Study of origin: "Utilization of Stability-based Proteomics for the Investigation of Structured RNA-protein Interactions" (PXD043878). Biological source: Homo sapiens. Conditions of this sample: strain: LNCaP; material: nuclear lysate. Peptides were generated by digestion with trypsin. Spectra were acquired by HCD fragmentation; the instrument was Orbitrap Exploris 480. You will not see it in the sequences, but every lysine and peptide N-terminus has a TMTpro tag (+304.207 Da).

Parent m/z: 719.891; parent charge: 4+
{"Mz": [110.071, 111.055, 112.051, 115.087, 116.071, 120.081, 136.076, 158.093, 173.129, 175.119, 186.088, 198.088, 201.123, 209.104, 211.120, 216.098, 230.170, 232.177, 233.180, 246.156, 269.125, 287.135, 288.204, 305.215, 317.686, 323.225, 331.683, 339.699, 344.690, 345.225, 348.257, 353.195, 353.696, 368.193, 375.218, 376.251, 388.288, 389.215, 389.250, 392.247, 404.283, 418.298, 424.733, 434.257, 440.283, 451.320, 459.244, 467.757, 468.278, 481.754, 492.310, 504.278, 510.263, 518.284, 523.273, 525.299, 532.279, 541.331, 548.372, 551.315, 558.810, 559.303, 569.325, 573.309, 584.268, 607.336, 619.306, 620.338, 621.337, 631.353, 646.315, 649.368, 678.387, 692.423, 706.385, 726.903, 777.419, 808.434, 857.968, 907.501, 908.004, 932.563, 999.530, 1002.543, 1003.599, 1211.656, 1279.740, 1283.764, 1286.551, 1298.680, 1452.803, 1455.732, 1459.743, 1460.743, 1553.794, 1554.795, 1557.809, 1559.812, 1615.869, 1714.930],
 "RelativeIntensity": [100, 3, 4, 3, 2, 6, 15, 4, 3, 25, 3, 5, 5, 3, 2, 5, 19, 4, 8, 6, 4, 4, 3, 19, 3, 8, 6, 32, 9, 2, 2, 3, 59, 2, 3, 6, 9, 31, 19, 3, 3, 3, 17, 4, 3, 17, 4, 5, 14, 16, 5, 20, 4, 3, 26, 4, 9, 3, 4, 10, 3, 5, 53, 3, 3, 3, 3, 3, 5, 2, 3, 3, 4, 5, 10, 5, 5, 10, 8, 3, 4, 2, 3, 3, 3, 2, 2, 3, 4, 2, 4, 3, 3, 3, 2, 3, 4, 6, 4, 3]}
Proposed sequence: YTHAANTVVYSSNKIDDTIR, high
Explained intensity: 67%
From protein: WD repeat-containing protein 82 (WDR82, Q6UXN9)
Location: 71-90
Measured neutral mass: 2875.535 Da
Annotated peaks:
110.07  imm H
136.08  imm Y
158.09  y1-NH3
173.13  int TV-CO
175.12  y1
186.09  int AN
198.09  int NT-H2O
201.12  int TV
209.10  int HA
216.10  int NT
269.13  int ANT-H2O
287.14  int ANT
288.20  y2
305.22  cleaved tag
344.69  b3-H2O^2
353.70  b3^2
389.22  b4^2
389.25  y3
424.73  b5^2
440.28  a1
468.28  b1
481.75  b6^2
504.28  y4
523.27  b7-H2O^2
532.28  b7^2
541.33  a2
551.32  b2-H2O
569.33  b2
619.31  y5
631.35  b9^2
678.39  a3
706.39  b3
726.90  y10^2
777.42  b4
808.43  y11^2
857.97  y12^2
907.50  y13^2
908.00  y13^2+i
1452.80  y10
1615.87  y11
1714.93  y12